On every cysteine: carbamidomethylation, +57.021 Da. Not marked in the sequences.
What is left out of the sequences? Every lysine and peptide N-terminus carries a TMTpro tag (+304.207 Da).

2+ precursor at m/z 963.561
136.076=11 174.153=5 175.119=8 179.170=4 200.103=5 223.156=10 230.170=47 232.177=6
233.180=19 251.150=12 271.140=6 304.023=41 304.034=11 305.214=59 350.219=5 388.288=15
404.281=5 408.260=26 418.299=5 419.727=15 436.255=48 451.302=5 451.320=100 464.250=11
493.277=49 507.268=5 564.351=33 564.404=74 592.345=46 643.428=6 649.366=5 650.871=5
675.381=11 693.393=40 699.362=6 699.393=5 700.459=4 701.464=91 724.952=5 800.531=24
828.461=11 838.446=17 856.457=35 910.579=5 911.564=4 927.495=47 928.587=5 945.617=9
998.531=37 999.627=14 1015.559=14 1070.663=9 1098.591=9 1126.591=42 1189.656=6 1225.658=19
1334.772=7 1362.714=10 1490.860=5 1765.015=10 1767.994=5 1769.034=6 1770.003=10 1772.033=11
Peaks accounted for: 451.320: y1 +K, 564.404: y2 +L, 701.464: y3 +H, 800.531: y4 +V, 928.587: y5 +Q, 999.627: y6 +A, 1070.663: y7 +A, 1334.772: y9 +TY, 1490.860: y11 +GV, 436.255: b1 +M, 493.277: b2 +G, 592.345: b3 +V, 693.393: b4 +T, 856.457: b5 +Y, 927.495: b6 +A, 998.531: b7 +A, 1126.591: b8 +Q, 1225.658: b9 +V, 1362.714: b10 +H, 911.564: y5-17, 675.381: b4-18, 838.446: b5-18, 408.260: a1, 564.351: a3, 828.461: a5, 1098.591: a8, 200.103: int. AQ, 223.156: int. HL-28, 251.150: int. HL, 271.140: int. AAQ, 350.219: int. VHL, 136.076: immonium Y, 305.214: cleaved tag
Peptide: MGVTYAAQVHLK, confident
Explained intensity: 75%; Protein match: Sarcosine dehydrogenase, mitochondrial (Sardh, Q64380); Residues whose order the peaks leave open: none

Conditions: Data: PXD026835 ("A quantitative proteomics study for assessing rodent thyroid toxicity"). This one is from Rattus norvegicus. Experimental condition: strain: Wistar (RjHan:WI), male; material: liver; fraction: 1. Digestion protease: trypsin. The measurements used Q Exactive HF as the mass spectrometer and HCD for fragmentation.